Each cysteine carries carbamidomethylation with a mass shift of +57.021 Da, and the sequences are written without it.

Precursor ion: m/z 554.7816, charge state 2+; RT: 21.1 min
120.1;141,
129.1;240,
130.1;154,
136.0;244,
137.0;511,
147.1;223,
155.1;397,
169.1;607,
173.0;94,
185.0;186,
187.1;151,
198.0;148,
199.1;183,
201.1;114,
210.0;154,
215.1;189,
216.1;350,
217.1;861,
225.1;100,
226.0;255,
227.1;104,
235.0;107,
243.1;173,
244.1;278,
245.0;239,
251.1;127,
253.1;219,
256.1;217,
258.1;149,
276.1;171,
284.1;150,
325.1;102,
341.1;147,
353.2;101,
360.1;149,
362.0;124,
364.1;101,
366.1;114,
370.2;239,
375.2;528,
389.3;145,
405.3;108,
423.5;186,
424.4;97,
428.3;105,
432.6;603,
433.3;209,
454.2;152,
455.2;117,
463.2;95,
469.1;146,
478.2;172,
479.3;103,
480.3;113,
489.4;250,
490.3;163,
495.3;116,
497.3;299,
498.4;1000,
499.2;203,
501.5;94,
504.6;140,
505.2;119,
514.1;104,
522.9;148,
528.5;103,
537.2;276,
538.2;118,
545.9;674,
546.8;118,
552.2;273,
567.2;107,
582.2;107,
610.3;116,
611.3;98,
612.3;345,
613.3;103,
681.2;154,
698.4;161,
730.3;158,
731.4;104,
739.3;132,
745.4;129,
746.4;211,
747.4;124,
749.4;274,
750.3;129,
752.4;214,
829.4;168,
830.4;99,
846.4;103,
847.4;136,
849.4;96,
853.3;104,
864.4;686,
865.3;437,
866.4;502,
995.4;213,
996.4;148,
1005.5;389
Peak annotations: y(1) +K[Label:13C(6)15N(2)] at 155.1 | y(2) +T at 256.1 | y(3) +N at 370.2 | y(5) +LE at 612.3 | y(6) +H at 749.4 | y(6)^2 at 375.2 | y(7) +D at 864.4 | y(7)^2 at 432.6 | y(8) +M at 995.4 | y(8)^2 at 498.4 | b(3) +LMD at 360.1 | b(4) +H at 497.3 | b(5) +L at 610.3 | b(6) +E at 739.3 | b(7) +N at 853.3 | y(1)-18 at 137.0 | a(2) at 217.1 | prec-18^2 at 545.9 | y(5) iso1 at 613.3 | y(6) iso1 at 750.3 | y(7) iso1 at 865.3 | y(8) iso1 at 996.4
Proposed peptide: LMDHLENTK[Label:13C(6)15N(2)], 0.99
Modifications: a heavy SILAC label on K9; Molecular formula: C40[13C]6H77N11[15N]2O16S; Calculated monoisotopic mass: 1107.5474 Da; Precursor error: +1.1 ppm; Bond coverage: 8 of 8; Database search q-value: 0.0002; Protein: ATP-dependent rRNA helicase RRP3 (RRP3, P38712); Residues: 210-218; Observed mass: 1107.549 Da; Order taken from the database: none

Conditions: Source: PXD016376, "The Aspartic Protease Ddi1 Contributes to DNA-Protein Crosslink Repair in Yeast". Species sampled: Saccharomyces cerevisiae. The study asks whether the conserved aspartic protease Ddi1 helps repair DNA-protein crosslinks in budding yeast. Chromatin from yeast lacking WSS1 and DDI1, complemented with either wild-type DDI1 or the protease-dead ddi1-D220A and treated with hydroxyurea, was compared by SILAC proteomics. Peptides were generated by digestion with trypsin. Instrument: Orbitrap Fusion, HCD. Fragment masses are of low resolution, good to about 0.5 m/z.